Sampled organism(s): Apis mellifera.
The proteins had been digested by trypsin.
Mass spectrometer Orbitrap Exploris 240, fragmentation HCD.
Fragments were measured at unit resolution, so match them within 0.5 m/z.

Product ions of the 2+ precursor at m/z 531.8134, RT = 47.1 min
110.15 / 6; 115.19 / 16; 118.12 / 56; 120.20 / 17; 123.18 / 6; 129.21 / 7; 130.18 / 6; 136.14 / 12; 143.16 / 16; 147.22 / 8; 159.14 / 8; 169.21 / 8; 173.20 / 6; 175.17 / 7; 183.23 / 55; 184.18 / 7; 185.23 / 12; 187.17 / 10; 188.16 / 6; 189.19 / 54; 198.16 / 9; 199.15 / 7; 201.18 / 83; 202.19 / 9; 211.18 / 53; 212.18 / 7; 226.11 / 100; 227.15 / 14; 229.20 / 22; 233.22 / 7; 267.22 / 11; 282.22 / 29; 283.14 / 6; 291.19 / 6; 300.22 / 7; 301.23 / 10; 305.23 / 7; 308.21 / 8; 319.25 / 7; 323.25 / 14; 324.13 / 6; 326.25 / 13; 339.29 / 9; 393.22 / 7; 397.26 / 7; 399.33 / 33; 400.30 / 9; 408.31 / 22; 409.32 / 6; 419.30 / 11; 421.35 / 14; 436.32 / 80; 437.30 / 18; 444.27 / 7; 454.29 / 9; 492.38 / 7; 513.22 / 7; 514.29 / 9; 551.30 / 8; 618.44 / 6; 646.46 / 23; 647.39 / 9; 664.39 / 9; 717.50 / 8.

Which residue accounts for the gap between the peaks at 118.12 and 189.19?
Measured gap 71.07 versus residue mass 71.04: a match to alanine (A).

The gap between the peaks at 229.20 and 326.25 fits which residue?
The spacing of 97.05 matches proline (P), whose residue mass is 97.05.

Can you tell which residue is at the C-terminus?
That is valine (V).

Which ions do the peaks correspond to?
118.12	y1 +V
189.19	y2 +A
399.33	y4 +PL
229.20	b2 +DL
326.25	b3 +P
454.29	b4 +Q
551.30	b5 +P
664.39	b6 +I
211.18	b2-H2O
308.21	b3-H2O
436.32	b4-H2O
646.46	b6-H2O
201.18	a2
400.30	y4 isotope

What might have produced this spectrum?
DLPQPIPLAV
Assignment confidence: confident

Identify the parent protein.
40S ribosomal protein S3 (551330, A0A7M7TFN6), residues 233 to 242.

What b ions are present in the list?
b2, b3, b4, b5 and b6.

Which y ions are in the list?
y1, y2 and y4.

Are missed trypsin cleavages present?
None.